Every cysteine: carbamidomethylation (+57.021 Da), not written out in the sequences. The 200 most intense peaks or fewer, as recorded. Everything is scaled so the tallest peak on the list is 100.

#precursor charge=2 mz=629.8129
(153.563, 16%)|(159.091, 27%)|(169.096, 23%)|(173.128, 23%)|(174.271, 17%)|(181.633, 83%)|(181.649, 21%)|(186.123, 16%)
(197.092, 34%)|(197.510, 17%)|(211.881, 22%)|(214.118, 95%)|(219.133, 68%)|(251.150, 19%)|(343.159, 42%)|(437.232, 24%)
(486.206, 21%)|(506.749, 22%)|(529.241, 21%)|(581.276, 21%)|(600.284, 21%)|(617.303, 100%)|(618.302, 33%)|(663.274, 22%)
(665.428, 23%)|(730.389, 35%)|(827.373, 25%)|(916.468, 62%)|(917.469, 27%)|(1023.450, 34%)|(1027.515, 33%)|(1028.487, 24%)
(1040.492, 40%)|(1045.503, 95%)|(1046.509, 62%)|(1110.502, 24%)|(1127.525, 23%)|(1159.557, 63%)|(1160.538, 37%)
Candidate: VNEWIHGGFSL
Assignment confidence: 0.99
Theoretical neutral mass: 1257.6142 Da; Precursor error: -2.4 ppm; Intensity explained: 69%; Cleavages seen: 7 of 10; Protein's organism: Saccharomyces cerevisiae; Observed mass: 1257.611 Da; Specificity: one end was not made by the enzyme; Order not fixed by the main ion series: H6-F9
Fragment matches:
219.133 y2
617.303 y6
730.389 y7
916.468 y8
1045.503 y9
1159.557 y10
214.118 b2
343.159 b3
529.241 b4
1040.492 b9
1127.525 b10
1027.515 y9-H2O
197.092 b2-NH3
1023.450 b9-NH3
1110.502 b10-NH3
186.123 a2
251.150 int. IH
437.232 int. WIH
159.091 immonium W
618.302 y6 isotope
917.469 y8 isotope
1046.509 y9 isotope

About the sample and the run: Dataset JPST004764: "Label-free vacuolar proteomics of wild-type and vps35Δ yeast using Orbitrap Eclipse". Species sampled: Saccharomyces cerevisiae. Conditions of this sample: strain: BY4741; material: isolated vacuoles; genotype: wild type; time: stationary phase. Digestion of the proteins employed trypsin. Instrument and fragmentation method: Orbitrap Eclipse, HCD.